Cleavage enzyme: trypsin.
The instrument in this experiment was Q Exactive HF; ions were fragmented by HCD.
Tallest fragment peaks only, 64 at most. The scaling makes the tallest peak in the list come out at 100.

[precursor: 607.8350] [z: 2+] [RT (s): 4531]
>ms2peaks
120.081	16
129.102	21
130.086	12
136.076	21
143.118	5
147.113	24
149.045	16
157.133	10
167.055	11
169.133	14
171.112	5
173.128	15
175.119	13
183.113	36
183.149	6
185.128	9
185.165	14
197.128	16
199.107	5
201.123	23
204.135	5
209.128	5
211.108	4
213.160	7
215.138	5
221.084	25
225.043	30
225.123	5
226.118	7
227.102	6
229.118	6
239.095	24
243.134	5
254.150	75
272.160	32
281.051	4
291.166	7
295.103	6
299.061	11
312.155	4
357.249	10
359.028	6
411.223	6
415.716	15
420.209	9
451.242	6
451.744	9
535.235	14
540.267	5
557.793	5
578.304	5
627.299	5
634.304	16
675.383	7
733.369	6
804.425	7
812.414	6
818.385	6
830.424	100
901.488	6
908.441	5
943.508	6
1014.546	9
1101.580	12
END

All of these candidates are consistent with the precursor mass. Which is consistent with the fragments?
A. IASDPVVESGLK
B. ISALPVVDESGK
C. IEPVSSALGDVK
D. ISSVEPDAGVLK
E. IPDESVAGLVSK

Option B: ISALPVVDESGK. How many b and y ions match? 5 for A, 14 for B, 3 for C, 4 for D and 2 for E.

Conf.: firm, 99%
Marked peaks: [(129.10, "y1-H2O"), (130.09, "y1-NH3"), (147.11, "y1"), (157.13, "int(AL-CO)"), (169.13, "int(PV-CO)"), (173.13, "a2"), (183.11, "b2-H2O"), (185.13, "int(AL)"), (197.13, "int(PV)"), (201.12, "b2"), (204.14, "y2"), (254.15, "b3-H2O"), (272.16, "b3"), (291.17, "y3"), (411.22, "int(PVVD)"), (415.72, "y8++"), (420.21, "y4"), (535.24, "y5"), (540.27, "int(PVVDE)"), (627.30, "int(PVVDES)"), (634.30, "y6"), (733.37, "y7"), (812.41, "y8-H2O"), (830.42, "y8"), (943.51, "y9"), (1014.55, "y10"), (1101.58, "y11")]